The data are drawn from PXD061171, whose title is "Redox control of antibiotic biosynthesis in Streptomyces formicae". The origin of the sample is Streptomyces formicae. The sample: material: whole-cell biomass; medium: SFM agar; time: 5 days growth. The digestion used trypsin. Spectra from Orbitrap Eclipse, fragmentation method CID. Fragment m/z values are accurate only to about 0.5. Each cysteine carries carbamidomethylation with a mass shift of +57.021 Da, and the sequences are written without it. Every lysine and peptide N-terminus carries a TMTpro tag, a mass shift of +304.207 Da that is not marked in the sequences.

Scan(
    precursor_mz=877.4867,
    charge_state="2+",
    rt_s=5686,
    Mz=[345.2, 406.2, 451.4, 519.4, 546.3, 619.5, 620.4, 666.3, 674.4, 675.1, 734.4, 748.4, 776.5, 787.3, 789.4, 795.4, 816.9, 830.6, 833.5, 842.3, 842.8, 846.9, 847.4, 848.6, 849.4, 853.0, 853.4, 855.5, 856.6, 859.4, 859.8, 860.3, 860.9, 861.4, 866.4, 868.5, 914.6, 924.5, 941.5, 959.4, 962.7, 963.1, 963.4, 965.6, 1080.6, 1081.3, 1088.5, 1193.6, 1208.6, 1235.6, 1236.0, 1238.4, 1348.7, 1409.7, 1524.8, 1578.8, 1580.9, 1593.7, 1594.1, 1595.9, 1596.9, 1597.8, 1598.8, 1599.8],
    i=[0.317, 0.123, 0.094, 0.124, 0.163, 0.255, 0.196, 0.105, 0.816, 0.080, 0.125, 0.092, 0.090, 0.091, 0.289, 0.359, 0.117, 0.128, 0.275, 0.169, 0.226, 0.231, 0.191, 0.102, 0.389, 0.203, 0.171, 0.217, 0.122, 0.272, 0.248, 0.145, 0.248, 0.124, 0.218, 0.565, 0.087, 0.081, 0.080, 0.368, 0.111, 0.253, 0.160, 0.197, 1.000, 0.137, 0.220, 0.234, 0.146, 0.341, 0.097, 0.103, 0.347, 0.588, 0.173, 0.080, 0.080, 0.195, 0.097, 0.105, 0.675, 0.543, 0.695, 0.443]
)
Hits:
1) TLFEAVDITDLGR - 0.99
Theoretical neutral mass: 1752.9583 Da | Error: +0.3 ppm | Cleavages seen: 9 of 12 | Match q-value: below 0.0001 | Source protein: Putative hydroxylase (KY5_7069, A0A291QKN3) | Location: 94-106 | Protein's organism: Streptomyces formicae | Neutral mass: 1752.959 Da | Residues the ladder does not order: T9-D10, L11-R13
Fragment annotation:
345.2 → y3
674.4 → y6
789.4 → y7
959.4 → y9
1088.5 → y10
1235.6 → y11
1348.7 → y12
406.2 → b1
519.4 → b2
666.3 → b3
795.4 → b4
866.4 → b5
965.6 → b6
1080.6 → b7
1193.6 → b8
1409.7 → b10
941.5 → y9-18
868.5 → parent-18^2+